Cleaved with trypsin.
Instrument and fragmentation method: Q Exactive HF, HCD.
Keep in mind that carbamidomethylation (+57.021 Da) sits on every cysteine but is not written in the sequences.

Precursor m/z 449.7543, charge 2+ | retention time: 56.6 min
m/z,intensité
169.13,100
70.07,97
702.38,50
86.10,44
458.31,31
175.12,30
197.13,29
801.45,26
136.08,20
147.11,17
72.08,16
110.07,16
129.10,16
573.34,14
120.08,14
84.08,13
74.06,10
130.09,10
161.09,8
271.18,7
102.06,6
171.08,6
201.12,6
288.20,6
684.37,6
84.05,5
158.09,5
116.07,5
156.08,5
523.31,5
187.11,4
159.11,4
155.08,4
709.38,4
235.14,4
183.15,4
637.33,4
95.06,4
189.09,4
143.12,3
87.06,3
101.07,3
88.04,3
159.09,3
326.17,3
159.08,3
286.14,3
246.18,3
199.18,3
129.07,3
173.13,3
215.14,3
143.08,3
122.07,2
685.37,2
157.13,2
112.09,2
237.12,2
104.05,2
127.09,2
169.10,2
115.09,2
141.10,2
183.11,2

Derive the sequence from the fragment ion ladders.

Charge 2+ and m/z 449.7543 put the neutral mass of the precursor at 897.494 Da.

y series read C-terminus first; origin at water plus a proton (19.018):
y1 175.12: +156.10 = R
y2 288.20: +113.08 = L/I
y4 458.31: +170.11 = a gap that could be A + V, or G + L/I
y5 573.34: +115.03 = D
y6 702.38: +129.04 = E
y7 801.45: +99.07 = V
Difference between MH+ and the last y ion: 97.05 = P

With a proton (1.007) as the starting point, the b ladder from the N-terminus reads:
b2 197.13: +196.12 = a gap that could be P + V
b3 326.17: +129.04 = E

Together the steps give PVED{170.11}LR, with each open stretch written as its mass. Each L may be isoleucine.

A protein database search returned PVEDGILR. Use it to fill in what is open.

170.11 = GI (calculated 170.106)
Calculated mass 897.492 Da; observed 897.494 Da.

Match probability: 99%
Annotated peaks: imm(P) 70.07 | imm(V) 72.08 | imm(E-H2O) 84.05 | imm(L/I) 86.10 | imm(D) 88.04 | imm(E) 102.06 | imm(R-NH3) 112.09 | y(1)-NH3 158.09 | a(2) 169.13 | y(1) 175.12 | b(2) 197.13 | y(2)-NH3 271.18 | int. DGI 286.14 | y(2) 288.20 | b(3) 326.17 | y(4) 458.31 | y(5) 573.34 | y(6)-H2O 684.37 | y(6) 702.38 | y(7) 801.45